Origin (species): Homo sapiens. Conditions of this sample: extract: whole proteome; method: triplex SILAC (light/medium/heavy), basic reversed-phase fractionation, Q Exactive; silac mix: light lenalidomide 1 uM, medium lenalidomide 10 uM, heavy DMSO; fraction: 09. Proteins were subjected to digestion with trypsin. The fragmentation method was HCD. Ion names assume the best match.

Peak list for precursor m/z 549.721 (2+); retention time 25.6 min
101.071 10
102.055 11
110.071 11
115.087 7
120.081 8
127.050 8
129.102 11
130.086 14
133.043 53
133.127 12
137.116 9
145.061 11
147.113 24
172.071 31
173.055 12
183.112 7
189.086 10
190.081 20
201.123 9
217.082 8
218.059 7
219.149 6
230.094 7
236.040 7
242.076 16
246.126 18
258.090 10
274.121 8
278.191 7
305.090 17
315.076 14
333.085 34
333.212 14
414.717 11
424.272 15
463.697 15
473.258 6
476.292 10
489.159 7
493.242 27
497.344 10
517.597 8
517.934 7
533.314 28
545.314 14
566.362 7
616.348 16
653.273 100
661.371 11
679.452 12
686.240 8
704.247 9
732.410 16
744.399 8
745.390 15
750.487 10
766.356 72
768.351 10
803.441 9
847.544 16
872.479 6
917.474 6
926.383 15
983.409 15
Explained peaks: 129.102 -> y1-H2O, 130.086 -> y1-NH3, 133.043 -> Imm-C(cam), 145.061 -> a2, 147.113 -> y1, 173.055 -> b2, 305.090 -> a3, 315.076 -> b3-H2O, 333.085 -> b3, 333.212 -> y3, 463.697 -> y7 2+, 493.242 -> y4, 653.273 -> y5, 766.356 -> y6, 926.383 -> y7, 983.409 -> y8
Rank 1: N(deam)GC(cam)LC(cam)C(cam)SVK
Reliability: 0.99
Mods: deamidation on N1, carbamidomethylation on C3, carbamidomethylation on C5 and carbamidomethylation on C6; Chemical formula: C41H71N13O16S3; Calculated mass: 1097.4304 Da; Neutral mass: 1097.427 Da; Order not shown by the fragments: S7-V8